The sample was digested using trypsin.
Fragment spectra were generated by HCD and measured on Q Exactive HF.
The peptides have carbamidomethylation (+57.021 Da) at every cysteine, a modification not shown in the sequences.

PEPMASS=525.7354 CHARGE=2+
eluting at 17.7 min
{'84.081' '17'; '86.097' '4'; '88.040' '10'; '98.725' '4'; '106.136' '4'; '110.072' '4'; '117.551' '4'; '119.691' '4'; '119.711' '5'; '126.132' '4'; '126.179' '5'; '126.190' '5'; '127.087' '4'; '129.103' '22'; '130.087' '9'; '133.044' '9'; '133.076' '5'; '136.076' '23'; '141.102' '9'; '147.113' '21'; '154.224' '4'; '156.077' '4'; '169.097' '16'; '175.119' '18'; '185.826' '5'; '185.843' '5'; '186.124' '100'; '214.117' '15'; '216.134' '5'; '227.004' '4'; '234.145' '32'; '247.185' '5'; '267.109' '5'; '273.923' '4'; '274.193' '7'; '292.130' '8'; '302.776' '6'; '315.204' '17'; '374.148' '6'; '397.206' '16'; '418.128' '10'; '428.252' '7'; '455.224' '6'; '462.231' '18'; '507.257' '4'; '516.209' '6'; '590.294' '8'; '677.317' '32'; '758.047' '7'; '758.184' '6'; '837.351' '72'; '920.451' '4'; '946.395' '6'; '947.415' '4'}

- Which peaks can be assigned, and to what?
  - y1, 175.119
- y4, 462.231
- y5, 590.294
- y6, 677.317
- y7, 837.351
- b2, 214.117
- b3, 374.148
- a2, 186.124
- immonium C(cam), 133.044

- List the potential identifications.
  NVCSQSAER (confident, 99%)

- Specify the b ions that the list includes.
  b2 and b3.